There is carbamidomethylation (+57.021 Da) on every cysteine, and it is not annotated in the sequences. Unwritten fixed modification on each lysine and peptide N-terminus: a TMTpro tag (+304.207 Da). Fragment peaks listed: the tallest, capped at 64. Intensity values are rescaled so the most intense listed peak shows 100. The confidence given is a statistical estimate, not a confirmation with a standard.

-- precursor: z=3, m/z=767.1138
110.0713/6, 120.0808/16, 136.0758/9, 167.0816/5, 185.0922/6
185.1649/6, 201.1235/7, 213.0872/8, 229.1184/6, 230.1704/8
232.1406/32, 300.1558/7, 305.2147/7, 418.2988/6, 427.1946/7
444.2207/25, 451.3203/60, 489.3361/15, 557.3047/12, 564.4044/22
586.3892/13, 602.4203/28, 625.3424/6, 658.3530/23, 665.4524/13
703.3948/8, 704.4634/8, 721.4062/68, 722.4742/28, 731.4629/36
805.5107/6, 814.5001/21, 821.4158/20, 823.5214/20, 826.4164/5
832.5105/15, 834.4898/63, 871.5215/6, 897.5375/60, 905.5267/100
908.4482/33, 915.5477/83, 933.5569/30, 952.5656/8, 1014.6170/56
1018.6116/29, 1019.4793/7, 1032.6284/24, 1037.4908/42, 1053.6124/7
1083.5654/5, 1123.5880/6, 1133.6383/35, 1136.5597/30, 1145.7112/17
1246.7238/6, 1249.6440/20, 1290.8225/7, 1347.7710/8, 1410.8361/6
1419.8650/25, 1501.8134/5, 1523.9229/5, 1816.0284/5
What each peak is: 300.1558 = int. AID | 305.2147 = whole tag | 451.3203 = y1 | 564.4044 = y2 | 665.4524 = y3 | 703.3948 = b4-H2O | 704.4634 = y4-H2O | 721.4062 = b4 | 722.4742 = y4 | 805.5107 = y5-H2O | 823.5214 = y5 | 834.4898 = b5 | 905.5267 = b6 | 952.5656 = y6 | 1018.6116 = b7 | 1053.6124 = y7 | 1133.6383 = b8 | 1246.7238 = b9 | 1347.7710 = b10
Sequence: SLSEIAIDLTETGTLK (0.99)
Molecular formula: C89[13C]14H177N19[15N]4O34 | Calculated monoisotopic mass: 2298.3179 Da | Share of listed intensity explained: 38% | Stretches of unproven order: S1-E4

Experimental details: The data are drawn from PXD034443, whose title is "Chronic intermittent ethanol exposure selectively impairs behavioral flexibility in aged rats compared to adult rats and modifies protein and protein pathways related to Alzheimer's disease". Sampled organism(s): Rattus norvegicus. Sample conditions: material: hippocampus; time: young adult (8 weeks old at start); tmt mix: ethanol gavage and water gavage rats; fraction: 3. Digestion enzyme: trypsin. The measurements were made on Q Exactive HF.